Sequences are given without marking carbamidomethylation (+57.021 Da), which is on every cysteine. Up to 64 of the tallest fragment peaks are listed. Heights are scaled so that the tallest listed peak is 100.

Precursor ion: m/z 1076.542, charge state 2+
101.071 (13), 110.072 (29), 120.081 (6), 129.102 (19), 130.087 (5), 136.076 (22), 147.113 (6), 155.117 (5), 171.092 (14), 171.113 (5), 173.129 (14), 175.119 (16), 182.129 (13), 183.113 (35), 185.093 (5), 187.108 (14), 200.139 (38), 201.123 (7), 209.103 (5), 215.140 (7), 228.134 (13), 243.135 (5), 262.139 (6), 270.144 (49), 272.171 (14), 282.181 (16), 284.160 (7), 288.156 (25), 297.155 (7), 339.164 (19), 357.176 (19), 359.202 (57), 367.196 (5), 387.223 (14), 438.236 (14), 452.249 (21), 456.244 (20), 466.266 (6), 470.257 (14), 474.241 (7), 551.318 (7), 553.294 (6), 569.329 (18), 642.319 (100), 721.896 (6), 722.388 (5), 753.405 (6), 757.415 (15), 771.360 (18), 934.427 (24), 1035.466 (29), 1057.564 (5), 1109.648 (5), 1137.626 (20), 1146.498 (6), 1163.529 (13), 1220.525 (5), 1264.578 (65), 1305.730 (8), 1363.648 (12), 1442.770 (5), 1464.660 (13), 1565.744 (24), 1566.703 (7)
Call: SSIVSITTVTQTYEPADSPR
Conf.: 99%
PTMs: none; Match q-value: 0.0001; Protein: Orotidine 5'-phosphate decarboxylase (pyr-4, P05035); Residues: 208-227
Peak labels: 101.071 imm(Q); 136.076 imm(Y); 173.129 internal SI-28; 175.119 y1; 183.113 internal SI-18; 185.093 internal SP; 187.108 internal VS; 201.123 internal SI; 215.140 internal IT; 270.144 b3-18; 272.171 y2; 288.156 b3; 359.202 y3; 387.223 b4; 456.244 b5-18; 569.329 b6-18; 642.319 y6; 771.360 y7; 934.427 y8; 1035.466 y9; 1146.498 y10-17; 1163.529 y10; 1264.578 y11; 1363.648 y12; 1565.744 y14

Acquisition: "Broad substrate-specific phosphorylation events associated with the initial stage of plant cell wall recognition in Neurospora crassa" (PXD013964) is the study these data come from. Biological source: Neurospora crassa. Sample details: strain: FGSC 2489; genotype: wild type; medium: Vogel's salts, pre-grown on 2% sucrose; treatment: glucomannodextrins; dose: 2 mM; time: 2 minute. Protease for the digest: trypsin. Instrument of acquisition: Q Exactive.